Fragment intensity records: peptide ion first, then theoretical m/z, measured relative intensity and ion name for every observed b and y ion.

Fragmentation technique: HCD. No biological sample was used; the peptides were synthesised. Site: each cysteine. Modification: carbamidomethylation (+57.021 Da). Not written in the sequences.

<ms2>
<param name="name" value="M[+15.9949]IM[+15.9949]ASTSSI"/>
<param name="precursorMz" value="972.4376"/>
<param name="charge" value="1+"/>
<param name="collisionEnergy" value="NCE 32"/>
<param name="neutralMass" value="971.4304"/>
<m_z>261.13 408.16 479.20 566.23</m_z>
<i>520 1000 365 140</i>
<ann>"b2" "b3" "b4" "b5"</ann>
</ms2>

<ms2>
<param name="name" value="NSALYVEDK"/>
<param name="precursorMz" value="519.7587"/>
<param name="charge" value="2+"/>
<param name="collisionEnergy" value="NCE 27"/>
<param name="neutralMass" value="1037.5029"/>
<m_z>147.11 202.08 262.14 273.12 327.16 386.20 391.18 419.22 462.74 490.25 653.31 766.40 837.44 924.47</m_z>
<i>221 605 99 477 104 233 94 70 135 429 1000 786 928 187</i>
<ann>"y1" "b2" "y2" "b3" "y5 2+" "b4" "y3" "y7 2+" "y8 2+" "y4" "y5" "y6" "y7" "y8"</ann>
</ms2>

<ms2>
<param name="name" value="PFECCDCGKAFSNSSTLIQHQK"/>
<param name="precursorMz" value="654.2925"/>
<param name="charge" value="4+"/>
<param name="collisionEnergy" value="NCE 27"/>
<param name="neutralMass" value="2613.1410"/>
<m_z>147.11 245.13 275.17 374.17 383.73 412.23 540.29 602.64 621.83 653.37 730.88 747.67 766.46 787.30 790.68 809.26 839.70 867.50 924.85 954.54</m_z>
<i>330 491 268 313 282 404 507 414 185 1000 215 321 747 446 634 294 663 534 234 369</i>
<ann>"y1" "b2" "y2" "b3" "y6 2+" "y3" "y4" "y16 3+" "y11 2+" "y5" "y13 2+" "y19 3+" "y6" "b13 2+" "y20 3+" "b6" "y21 3+" "y7" "b16 2+" "y8"</ann>
</ms2>

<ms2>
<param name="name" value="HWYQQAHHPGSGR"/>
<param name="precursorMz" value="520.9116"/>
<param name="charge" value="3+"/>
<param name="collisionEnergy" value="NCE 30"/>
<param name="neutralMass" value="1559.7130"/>
<m_z>175.12 237.13 305.66 324.15 374.19 376.19 473.25 476.21 544.74 610.31 619.29 712.33 747.36 814.36 818.40 951.42</m_z>
<i>65 84 126 179 23 35 1000 39 41 154 368 344 75 143 29 232</i>
<ann>"y1" "y5 2+" "y6 2+" "b2" "y7 2+" "y4" "y5" "b7 2+" "b8 2+" "y6" "y11 2+" "y12 2+" "y7" "b6" "y8" "b7"</ann>
</ms2>

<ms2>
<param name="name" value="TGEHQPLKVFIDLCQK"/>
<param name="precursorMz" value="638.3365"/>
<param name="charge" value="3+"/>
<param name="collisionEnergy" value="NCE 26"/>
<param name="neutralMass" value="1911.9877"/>
<m_z>147.11 159.08 275.17 288.12 425.18 435.20 446.24 462.24 495.77 511.77 548.29 553.24 569.31 575.82 625.85 650.29 663.31 680.89 683.36 739.90 744.92 763.37 776.40 813.45 819.92 877.97 891.47 906.48 923.47 1022.53 1150.63</m_z>
<i>75 79 44 42 160 119 362 33 916 64 300 450 463 152 208 36 537 287 275 90 92 627 682 185 37 74 227 28 1000 391 73</i>
<ann>"y1" "b2" "y2" "b3" "b4" "y3" "b8 2+" "y7 2+" "b9 2+" "y8 2+" "y4" "b5" "b10 2+" "y9 2+" "b11 2+" "b6" "y5" "y11 2+" "b12 2+" "b13 2+" "y12 2+" "b7" "y6" "y13 2+" "b14 2+" "y14 2+" "b8" "y15 2+" "y7" "y8" "y9"</ann>
</ms2>

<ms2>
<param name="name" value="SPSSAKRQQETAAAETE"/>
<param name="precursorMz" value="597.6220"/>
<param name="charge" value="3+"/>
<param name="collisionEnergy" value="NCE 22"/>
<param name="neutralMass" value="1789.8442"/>
<m_z>148.06 185.09 249.11 272.12 359.16 378.15 430.19 449.19 520.22 550.28 600.80 636.32 671.84 707.36 771.88 803.89 822.40</m_z>
<i>258 12 360 3 3 15 4 4 2 4 7 32 117 244 1000 6 461</i>
<ann>"y1" "b2" "y2" "b3" "b4" "y3" "b5" "y4" "y5" "b10 2+" "b11 2+" "b12 2+" "b13 2+" "b14 2+" "b15 2+" "y15 2+" "b16 2+"</ann>
</ms2>

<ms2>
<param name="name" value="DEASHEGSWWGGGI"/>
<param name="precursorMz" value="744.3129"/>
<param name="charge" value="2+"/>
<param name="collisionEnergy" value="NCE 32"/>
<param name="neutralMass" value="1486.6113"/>
<m_z>132.10 189.12 245.08 246.14 303.17 316.11 489.25 500.19 540.20 593.23 621.74 669.25 675.32 678.77 726.27 813.30 999.38 1085.48 1172.51 1185.46 1242.48 1299.50 1356.52</m_z>
<i>607 1000 240 280 408 60 289 19 191 21 20 338 29 16 180 342 357 17 32 165 90 79 65</i>
<ann>"y1" "y2" "b2" "y3" "y4" "b3" "y5" "b9 2+" "b5" "b10 2+" "b11 2+" "b6" "y6" "b13 2+" "b7" "b8" "b9" "y10" "y11" "b10" "b11" "b12" "b13"</ann>
</ms2>

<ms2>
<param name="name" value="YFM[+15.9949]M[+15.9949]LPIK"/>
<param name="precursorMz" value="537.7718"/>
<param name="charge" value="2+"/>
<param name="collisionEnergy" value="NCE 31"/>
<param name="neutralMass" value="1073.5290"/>
<m_z>147.11 260.20 311.14 357.25 456.24 458.17 617.37 764.40 911.47</m_z>
<i>923 136 391 955 302 112 379 1000 427</i>
<ann>"y1" "y2" "b2" "y3" "y7 2+" "b3" "y5" "y6" "y7"</ann>
</ms2>

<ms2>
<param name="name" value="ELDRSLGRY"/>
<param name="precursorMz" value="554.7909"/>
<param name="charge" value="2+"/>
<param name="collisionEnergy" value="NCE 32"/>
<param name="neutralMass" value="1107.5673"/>
<m_z>182.08 338.18 376.21 395.20 433.73 464.25 490.27 508.29 595.32 714.38 771.40</m_z>
<i>256 47 1000 258 118 866 529 140 426 83 138</i>
<ann>"y1" "y2" "y6 2+" "y3" "y7 2+" "b8 2+" "y8 2+" "y4" "y5" "b6" "b7"</ann>
</ms2>

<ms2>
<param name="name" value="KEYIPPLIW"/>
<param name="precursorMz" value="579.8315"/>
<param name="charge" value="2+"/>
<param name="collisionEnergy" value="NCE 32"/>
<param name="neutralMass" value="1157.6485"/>
<m_z>205.10 258.14 316.18 318.18 364.70 421.21 528.32 534.29 625.37 631.34 728.40 841.48 954.57</m_z>
<i>670 112 226 236 66 54 43 435 577 216 75 1000 541</i>
<ann>"y1" "b2" "b5 2+" "y2" "b6 2+" "b3" "y4" "b4" "y5" "b5" "b6" "b7" "b8"</ann>
</ms2>